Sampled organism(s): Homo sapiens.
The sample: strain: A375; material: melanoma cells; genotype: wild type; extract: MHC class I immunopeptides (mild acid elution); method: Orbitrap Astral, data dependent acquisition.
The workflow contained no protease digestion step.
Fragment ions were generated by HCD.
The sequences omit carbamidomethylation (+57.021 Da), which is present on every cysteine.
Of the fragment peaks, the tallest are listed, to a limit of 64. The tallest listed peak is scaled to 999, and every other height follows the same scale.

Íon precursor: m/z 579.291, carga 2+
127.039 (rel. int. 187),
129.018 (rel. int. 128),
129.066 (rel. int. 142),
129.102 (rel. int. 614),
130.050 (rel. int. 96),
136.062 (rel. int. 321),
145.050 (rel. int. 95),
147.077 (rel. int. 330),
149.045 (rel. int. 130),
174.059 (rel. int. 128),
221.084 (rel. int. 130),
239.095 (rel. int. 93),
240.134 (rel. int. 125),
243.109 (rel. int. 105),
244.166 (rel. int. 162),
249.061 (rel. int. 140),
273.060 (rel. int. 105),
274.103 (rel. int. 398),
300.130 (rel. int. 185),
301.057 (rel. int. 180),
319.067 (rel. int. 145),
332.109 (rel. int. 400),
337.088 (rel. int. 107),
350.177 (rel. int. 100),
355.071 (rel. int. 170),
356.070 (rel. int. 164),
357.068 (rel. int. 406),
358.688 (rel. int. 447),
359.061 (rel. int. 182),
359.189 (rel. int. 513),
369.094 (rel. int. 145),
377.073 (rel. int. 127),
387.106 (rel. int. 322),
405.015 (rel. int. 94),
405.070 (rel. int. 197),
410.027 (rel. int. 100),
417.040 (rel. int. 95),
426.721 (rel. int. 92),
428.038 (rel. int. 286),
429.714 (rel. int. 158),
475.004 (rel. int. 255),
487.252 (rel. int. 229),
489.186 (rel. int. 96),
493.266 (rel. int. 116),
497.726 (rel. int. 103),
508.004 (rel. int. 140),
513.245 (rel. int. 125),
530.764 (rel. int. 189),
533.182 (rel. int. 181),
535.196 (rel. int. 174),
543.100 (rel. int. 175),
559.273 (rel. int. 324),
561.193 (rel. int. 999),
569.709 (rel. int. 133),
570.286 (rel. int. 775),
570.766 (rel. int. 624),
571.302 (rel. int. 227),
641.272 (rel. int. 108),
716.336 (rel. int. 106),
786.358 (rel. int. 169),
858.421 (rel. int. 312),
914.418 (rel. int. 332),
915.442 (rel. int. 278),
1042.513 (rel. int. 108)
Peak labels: 244.166 = y2 +KP; 174.059 = b1 +[Acetyl]-M; 786.358 = b6; 914.418 = b7 +Q; 1042.513 = b8 +K; 641.272 = b5-17; 513.245 = b8-17^2; 570.286 = prec-18^2
Candidate sequences:
1) [Acetyl]-MNNQKQQKP | strong, 90%
Mods: acetylation on the N-terminus
Chemical formula: C47H80N16O16S
Share of listed intensity explained: 13%
Precursor neutral mass: 1156.567 Da